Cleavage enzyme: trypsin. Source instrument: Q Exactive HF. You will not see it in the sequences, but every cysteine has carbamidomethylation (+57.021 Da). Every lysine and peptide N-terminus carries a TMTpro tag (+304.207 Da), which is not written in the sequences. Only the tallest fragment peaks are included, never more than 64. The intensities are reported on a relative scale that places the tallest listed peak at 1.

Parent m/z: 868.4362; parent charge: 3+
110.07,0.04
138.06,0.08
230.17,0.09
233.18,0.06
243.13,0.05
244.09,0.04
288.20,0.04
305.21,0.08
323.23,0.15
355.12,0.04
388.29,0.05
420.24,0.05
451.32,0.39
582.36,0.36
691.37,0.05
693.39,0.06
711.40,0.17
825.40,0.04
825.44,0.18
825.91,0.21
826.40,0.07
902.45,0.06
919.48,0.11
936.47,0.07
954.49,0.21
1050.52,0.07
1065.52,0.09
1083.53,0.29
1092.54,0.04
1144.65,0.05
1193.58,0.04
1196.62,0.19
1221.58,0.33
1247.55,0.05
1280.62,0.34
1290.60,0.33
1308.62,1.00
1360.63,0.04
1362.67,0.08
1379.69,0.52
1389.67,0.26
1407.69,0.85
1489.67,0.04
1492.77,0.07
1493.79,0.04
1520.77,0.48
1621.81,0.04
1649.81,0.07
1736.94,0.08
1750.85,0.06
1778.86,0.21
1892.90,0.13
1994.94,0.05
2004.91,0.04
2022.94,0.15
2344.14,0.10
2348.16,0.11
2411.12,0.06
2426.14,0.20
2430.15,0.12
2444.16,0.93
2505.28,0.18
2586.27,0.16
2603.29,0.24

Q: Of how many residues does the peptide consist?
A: The peptide is 17 residues long.

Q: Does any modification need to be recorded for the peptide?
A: Yes, it is modified: deamidation on N1.

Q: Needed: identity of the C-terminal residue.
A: Residue: lysine (K).

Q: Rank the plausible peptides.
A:
1. N[Deamidated]RDVEMGNSVIEENEMK	near certain, 99%

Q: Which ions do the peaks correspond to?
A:
- b9, 1308.62
- b10, 1407.69
- a10, 1379.69
- b11, 1520.77
- y1, 451.32
- y2, 582.36
- a9, 1280.62
- b9-H2O, 1290.60
- b8, 1221.58
- y6, 1083.53
- b10-H2O, 1389.67
- precursor, 2603.29
- y5, 954.49
- b13, 1778.86
- y7, 1196.62
- y4, 825.44
- y3, 711.40
- b14, 1892.90
- b5, 919.48
- y6-H2O, 1065.52
- whole tag, 305.21
- b12, 1649.81
- b6, 1050.52
- a11, 1492.77
- y5-H2O, 936.47
- y3-H2O, 693.39
- b5-NH3, 902.45
- b1, 420.24
- b3, 691.37
- internal-IE, 243.13
- a8, 1193.58
- a12, 1621.81
- b15-NH3, 2004.91
- y16^2, 1092.54
- internal-EN, 244.09

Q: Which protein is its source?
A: Excitatory amino acid transporter 1 (Slc1a3, P24942), residues 504 to 520.

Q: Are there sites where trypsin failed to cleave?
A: Yes; the enzyme missed 1, after R2.